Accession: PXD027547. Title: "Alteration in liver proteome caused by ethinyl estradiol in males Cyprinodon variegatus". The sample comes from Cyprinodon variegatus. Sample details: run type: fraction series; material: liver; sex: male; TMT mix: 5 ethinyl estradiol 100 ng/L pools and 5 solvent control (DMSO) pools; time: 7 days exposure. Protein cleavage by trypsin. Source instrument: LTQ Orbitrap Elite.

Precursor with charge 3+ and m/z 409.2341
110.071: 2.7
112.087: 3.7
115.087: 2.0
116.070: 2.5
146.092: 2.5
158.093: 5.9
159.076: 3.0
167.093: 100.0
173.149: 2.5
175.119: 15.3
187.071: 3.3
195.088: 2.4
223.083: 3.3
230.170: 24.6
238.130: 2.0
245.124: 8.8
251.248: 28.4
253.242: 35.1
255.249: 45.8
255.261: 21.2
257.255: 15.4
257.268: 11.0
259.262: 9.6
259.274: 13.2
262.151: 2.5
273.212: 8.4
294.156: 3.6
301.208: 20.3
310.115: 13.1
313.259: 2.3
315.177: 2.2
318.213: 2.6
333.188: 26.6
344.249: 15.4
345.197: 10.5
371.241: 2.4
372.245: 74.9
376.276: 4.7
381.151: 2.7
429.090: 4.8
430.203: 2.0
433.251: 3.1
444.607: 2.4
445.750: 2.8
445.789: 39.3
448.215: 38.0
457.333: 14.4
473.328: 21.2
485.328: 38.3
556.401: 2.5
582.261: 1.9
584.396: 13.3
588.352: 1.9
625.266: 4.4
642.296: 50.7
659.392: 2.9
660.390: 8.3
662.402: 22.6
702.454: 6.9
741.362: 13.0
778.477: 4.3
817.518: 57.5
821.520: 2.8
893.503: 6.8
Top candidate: (+229.16)-AAIVH(+57.02)DASR - 90%
Mods: a TMT 6/10/11-plex tag on the N-terminus and carbamidomethylation on H5; Elemental formula: C49[13C]4H89N16[15N]O16; Bond coverage: 8 of 8; Species: Cyprinodon variegatus; Order not shown by the fragments: none
Assigned peaks:
110.071: 2.7 (imm. H)
112.087: 3.7 (imm. R-NH3)
115.087: 2.0 (none)
116.070: 2.5 (none)
146.092: 2.5 (none)
158.093: 5.9 (y1-NH3+)
159.076: 3.0 (none)
167.093: 100.0 (none)
173.149: 2.5 (none)
175.119: 15.3 (y1+)
187.071: 3.3 (none)
195.088: 2.4 (none)
223.083: 3.3 (none)
230.170: 24.6 (whole tag)
238.130: 2.0 (none)
245.124: 8.8 (y2-NH3+)
251.248: 28.4 (none)
253.242: 35.1 (none)
255.249: 45.8 (none)
255.261: 21.2 (none)
257.255: 15.4 (none)
257.268: 11.0 (none)
259.262: 9.6 (none)
259.274: 13.2 (none)
262.151: 2.5 (y2+)
273.212: 8.4 (a1+)
294.156: 3.6 (none)
301.208: 20.3 (b1+)
310.115: 13.1 (none)
313.259: 2.3 (none)
315.177: 2.2 (y3-H2O+)
318.213: 2.6 (none)
333.188: 26.6 (y3+)
344.249: 15.4 (a2+)
345.197: 10.5 (none)
371.241: 2.4 (none)
372.245: 74.9 (b2+)
376.276: 4.7 (none)
381.151: 2.7 (int H(+57.02)DA)
429.090: 4.8 (none)
430.203: 2.0 (y4-H2O+)
433.251: 3.1 (none)
444.607: 2.4 (none)
445.750: 2.8 (none)
445.789: 39.3 (none)
448.215: 38.0 (y4+)
457.333: 14.4 (a3+)
473.328: 21.2 (none)
485.328: 38.3 (b3+)
556.401: 2.5 (a4+)
582.261: 1.9 (none)
584.396: 13.3 (b4+)
588.352: 1.9 (none)
625.266: 4.4 (y5-NH3+)
642.296: 50.7 (y5+)
659.392: 2.9 (none)
660.390: 8.3 (none)
662.402: 22.6 (none)
702.454: 6.9 (none)
741.362: 13.0 (y6+)
778.477: 4.3 (b5+)
817.518: 57.5 (none)
821.520: 2.8 (none)
893.503: 6.8 (b6+)